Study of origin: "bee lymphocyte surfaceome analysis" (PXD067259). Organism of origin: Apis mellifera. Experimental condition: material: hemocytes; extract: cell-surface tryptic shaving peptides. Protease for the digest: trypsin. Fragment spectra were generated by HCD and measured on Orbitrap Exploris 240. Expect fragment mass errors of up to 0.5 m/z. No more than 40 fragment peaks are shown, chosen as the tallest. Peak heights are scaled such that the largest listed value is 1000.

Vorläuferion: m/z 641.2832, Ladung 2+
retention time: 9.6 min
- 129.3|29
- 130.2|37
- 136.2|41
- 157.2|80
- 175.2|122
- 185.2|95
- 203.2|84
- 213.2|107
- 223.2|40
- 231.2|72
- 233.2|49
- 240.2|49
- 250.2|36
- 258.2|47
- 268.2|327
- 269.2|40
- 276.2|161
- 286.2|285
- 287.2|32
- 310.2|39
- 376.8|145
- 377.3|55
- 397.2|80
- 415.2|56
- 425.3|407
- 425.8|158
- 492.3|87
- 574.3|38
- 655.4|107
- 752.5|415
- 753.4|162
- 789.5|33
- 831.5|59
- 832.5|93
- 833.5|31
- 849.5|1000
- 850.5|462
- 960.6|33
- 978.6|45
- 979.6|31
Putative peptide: DSTEPPYSETR
How sure: 0.99
PTMs: none | Molecular formula: C53H80N14O23 | Calculated mass: 1280.5521 Da | Error: -0.2 ppm | Cleavages seen: 7 of 10 | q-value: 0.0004 | Precursor neutral mass: 1280.552 Da | Cleavage: one end was not made by the enzyme
Peak identities:
ion	m/z
y7	849.5
y7 M+1	850.5
y6	752.5
y7(2+)	425.3
b3-H2O	286.2
y6 M+1	753.4
y2 or a3	276.2
y6(2+)	376.8
y1	175.2
y5	655.4
b2-H2O	185.2
y7-NH3	832.5
y4	492.3
b2	203.2
y1-H2O	157.2
y7-H2O	831.5
b4-H2O	415.2
y2-H2O	258.2
y8	978.6
Y immonium	136.2
y8-H2O	960.6
y8 M+1	979.6
y7-NH3 M+1	833.5